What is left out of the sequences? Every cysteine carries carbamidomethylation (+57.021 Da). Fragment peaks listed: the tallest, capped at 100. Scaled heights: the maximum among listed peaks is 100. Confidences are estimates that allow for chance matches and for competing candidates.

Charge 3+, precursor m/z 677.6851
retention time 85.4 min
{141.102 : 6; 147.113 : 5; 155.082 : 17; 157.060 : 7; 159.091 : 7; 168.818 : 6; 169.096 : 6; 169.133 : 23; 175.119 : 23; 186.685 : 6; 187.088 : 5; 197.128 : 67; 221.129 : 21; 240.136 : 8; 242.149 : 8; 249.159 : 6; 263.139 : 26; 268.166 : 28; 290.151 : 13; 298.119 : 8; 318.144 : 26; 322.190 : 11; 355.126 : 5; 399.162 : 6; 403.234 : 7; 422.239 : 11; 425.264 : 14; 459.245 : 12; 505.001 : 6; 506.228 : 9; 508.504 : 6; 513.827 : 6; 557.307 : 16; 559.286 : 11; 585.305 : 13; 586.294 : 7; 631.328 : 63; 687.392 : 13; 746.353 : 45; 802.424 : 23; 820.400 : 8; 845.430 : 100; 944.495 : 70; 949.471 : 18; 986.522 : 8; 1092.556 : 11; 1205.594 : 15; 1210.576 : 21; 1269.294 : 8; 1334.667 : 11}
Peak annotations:
internal AP-CO 141.102
internal PG 155.082
internal AP 169.096
a2 169.133
y1 175.119
b2 197.128
internal IQ 242.149
b3 268.166
internal PGY 318.144
y2 322.190
b5 422.239
y3 459.245
a6 557.307
internal PGYIQ 559.286
b6 585.305
y5 631.328
y6 746.353
y7 845.430
y8 944.495
y10 1205.594
Top hit: [Delta:H(2)C(2)]-LGAPGYIQNFVVDTAHFR (90%)
Modifications: an acetaldehyde adduct on the N-terminus
Precursor error: -1.9 ppm
Matched intensity: 65%
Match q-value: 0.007
Protein: allantoicase (SMACR_02497, A0A8S8ZGK0)
Protein positions: 260-277
Residues the ladder does not order: L1-G2, P4-G5, I7-Q8, N9-F10, T14-A15

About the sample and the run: Species sampled: Sordaria macrospora. Sample details: strain: R19027 (wild type); genotype: wild type; genome: PRJNA391581; material: mycelium; time: 7 days; medium: BMM liquid medium; method: trypsin digestion, pH 8. Digestion enzyme: trypsin.